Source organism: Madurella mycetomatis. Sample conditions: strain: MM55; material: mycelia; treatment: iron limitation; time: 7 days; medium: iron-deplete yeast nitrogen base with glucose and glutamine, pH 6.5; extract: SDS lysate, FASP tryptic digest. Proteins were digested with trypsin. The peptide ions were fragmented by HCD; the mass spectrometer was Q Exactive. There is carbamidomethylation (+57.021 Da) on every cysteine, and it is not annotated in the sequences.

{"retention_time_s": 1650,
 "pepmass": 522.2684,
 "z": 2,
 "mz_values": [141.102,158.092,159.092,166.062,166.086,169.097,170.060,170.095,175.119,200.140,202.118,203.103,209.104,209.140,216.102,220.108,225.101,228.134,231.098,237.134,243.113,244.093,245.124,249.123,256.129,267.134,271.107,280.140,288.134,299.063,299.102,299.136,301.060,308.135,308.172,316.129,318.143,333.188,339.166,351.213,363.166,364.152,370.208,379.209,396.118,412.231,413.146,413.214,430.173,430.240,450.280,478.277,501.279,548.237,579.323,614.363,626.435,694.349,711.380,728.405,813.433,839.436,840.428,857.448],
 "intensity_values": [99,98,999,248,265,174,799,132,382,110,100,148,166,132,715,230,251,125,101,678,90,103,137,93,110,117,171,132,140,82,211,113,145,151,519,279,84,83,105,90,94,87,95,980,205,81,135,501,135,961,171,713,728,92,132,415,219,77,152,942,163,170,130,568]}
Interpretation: WENLAPASR
Confidence: 99%
PTMs: none; Formula: C46H70N14O14; Precursor error: +2.5 ppm; Intensity explained: 46%; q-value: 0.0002; Taxon: Madurella mycetomatis
Identified fragments: 141.102 [AP-28 internal], 158.092 [y1-17], 159.092 [immonium W], 169.097 [AP internal], 175.119 [y1], 200.140 [NL-28 internal], 228.134 [NL internal], 244.093 [EN internal], 245.124 [y2-17], 256.129 [PAS internal], 288.134 [a2], 316.129 [b2], 333.188 [y3], 412.231 [y4-18], 413.146 [b3-17], 413.214 [y4-17], 430.173 [b3], 430.240 [y4], 501.279 [y5], 614.363 [y6], 711.380 [y7-17], 728.405 [y7], 839.436 [y8-18], 840.428 [y8-17], 857.448 [y8]